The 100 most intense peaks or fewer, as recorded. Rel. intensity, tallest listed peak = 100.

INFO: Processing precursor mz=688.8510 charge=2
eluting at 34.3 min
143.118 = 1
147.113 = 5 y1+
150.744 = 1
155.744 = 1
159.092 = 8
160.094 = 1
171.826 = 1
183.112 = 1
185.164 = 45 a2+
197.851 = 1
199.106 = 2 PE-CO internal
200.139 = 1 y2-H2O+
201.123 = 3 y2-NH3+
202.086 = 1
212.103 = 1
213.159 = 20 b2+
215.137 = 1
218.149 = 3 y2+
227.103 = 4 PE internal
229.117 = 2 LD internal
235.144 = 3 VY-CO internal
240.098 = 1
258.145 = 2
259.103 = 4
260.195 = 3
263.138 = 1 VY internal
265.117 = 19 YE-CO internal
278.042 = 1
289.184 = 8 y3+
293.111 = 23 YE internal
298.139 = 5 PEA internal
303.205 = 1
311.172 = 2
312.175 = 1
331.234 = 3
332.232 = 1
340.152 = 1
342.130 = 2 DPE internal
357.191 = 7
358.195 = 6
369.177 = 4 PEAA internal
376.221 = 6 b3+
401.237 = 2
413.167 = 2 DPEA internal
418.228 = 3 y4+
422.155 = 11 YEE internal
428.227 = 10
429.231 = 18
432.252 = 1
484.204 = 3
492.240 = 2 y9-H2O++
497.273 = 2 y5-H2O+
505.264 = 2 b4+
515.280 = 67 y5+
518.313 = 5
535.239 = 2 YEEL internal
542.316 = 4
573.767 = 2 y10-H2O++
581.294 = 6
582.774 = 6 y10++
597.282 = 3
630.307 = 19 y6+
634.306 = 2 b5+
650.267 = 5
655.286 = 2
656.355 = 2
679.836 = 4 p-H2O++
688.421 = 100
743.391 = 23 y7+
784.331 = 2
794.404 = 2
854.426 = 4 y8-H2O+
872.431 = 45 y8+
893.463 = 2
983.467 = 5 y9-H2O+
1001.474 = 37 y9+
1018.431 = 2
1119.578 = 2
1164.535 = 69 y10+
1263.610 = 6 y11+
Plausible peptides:
- LVYEELDPEAAK, confident
Modifications: none
Molecular formula: C62H97N13O22
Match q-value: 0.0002
Precursor neutral mass: 1375.687 Da
Order not fixed by the main ion series: none

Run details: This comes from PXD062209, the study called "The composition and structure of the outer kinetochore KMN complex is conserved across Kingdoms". The sample derives from Arabidopsis thaliana. The sample was digested using trypsin. Acquired on Q Exactive.